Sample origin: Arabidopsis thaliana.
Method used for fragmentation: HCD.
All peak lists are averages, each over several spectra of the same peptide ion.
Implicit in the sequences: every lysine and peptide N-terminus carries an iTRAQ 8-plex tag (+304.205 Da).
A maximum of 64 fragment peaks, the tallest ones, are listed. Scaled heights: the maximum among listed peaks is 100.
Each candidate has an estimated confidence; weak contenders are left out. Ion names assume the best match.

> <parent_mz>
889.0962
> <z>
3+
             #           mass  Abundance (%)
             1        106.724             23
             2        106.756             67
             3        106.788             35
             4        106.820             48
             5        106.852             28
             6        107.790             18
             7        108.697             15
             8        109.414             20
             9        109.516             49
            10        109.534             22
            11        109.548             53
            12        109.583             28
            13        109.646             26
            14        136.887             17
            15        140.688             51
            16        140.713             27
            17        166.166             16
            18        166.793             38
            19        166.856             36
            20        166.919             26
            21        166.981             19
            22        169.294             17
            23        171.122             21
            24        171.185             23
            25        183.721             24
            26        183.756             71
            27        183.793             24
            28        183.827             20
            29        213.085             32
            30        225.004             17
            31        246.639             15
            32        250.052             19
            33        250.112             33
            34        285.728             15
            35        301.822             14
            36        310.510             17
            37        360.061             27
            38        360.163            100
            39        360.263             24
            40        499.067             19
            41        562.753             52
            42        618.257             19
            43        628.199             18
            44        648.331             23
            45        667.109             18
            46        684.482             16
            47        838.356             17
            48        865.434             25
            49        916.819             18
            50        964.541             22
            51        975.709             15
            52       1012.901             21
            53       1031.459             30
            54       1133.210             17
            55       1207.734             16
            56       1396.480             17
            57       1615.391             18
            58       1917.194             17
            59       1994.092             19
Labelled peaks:
m/z 648.331: y6
m/z 1031.459: y10
m/z 865.434: b6
m/z 964.541: b7
Suggested sequence: TTN[+0.9840]GSVVETVPDEPNGDVSAESR
Est. probability: 60%